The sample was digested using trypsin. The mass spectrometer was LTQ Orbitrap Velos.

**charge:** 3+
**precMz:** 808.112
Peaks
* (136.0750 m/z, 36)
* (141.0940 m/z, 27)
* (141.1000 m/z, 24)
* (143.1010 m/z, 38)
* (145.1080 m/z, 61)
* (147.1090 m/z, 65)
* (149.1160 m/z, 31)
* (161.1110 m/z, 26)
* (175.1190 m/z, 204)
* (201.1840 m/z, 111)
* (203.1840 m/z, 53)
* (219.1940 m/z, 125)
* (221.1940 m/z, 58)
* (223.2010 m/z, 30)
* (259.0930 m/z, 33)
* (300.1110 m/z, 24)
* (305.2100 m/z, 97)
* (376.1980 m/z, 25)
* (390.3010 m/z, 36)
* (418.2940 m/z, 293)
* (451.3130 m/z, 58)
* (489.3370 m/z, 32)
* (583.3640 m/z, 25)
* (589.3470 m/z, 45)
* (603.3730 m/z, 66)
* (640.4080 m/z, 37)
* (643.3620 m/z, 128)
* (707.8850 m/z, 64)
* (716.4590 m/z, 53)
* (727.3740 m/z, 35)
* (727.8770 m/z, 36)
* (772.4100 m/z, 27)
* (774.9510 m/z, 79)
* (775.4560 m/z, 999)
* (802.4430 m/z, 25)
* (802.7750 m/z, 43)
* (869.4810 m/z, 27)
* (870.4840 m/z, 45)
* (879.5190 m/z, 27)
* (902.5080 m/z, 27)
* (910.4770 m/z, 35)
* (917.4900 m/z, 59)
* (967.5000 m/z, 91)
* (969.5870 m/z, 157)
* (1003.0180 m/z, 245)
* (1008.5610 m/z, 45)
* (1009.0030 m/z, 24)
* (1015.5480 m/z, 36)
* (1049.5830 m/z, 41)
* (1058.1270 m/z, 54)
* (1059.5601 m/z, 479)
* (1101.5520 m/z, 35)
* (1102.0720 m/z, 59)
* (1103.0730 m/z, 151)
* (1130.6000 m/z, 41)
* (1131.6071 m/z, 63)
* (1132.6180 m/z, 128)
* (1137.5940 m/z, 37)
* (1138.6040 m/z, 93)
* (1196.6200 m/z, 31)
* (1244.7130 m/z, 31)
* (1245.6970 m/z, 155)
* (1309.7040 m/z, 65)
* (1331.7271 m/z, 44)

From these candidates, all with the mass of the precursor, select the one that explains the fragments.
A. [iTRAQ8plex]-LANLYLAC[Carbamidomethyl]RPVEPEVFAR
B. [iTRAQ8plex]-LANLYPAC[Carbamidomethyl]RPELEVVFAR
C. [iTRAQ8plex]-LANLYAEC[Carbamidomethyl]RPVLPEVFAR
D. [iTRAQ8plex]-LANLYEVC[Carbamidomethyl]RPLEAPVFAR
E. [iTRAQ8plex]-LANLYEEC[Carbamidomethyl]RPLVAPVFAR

E, that is, [iTRAQ8plex]-LANLYEEC[Carbamidomethyl]RPLVAPVFAR.

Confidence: near certain, 99%
Peak labels:
ion	m/z
y1	175.1190
y5	589.3470
y9	969.5870
y11²⁺	643.3620
y12²⁺	707.8850
y13²⁺	772.4100
y15²⁺	910.4770
y16²⁺	967.5000
y17²⁺	1003.0180
b1	418.2940
b2	489.3370
b3	603.3730
b4	716.4590
b5	879.5190
b6	1008.5610
b7	1137.5940
b9²⁺	727.3740
b13²⁺	917.4900
b15²⁺	1015.5480
y3-NH3	376.1980
a1	390.3010
parent-NH3³⁺	802.4430
Imm-Y	136.0750
whole tag	305.2100
b9²⁺ isotope	727.8770
parent-NH3³⁺ isotope	802.7750